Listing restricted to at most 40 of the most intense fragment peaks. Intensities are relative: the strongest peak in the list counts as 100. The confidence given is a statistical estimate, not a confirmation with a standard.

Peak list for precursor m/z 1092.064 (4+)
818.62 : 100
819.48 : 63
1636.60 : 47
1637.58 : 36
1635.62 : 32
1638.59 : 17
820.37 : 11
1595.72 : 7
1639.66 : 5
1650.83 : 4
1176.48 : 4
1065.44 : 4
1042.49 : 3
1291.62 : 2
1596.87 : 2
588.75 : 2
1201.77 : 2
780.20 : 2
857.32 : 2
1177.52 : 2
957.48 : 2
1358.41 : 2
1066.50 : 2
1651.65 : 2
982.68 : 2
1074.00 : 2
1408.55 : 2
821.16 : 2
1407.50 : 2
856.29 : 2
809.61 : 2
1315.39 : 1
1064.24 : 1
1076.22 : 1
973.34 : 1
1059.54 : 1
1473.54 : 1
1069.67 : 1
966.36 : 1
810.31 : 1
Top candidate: HQQQSMLLVPMDSPGITVIRPLSVFGLEDPPGGFAEVQFK - probable, 90%
Mods: none
Elemental formula: C198H310N50O57S2
Explained intensity: 6%
Bond coverage: 3 of 39
Precursor neutral mass: 4364.227 Da
Order not shown by the fragments: H1-V9, P10-E28, P30-K40
Labelled peaks: b9 1065.44, b9 13C 1066.50, y11 1176.48, y11 13C 1177.52, y12 1291.62, b29++ 1595.72, y31++ 1650.83

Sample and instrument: The proteins underwent trypsin digestion. The fragmentation method was CID. The fragment scans are low resolution (about ±0.5 m/z).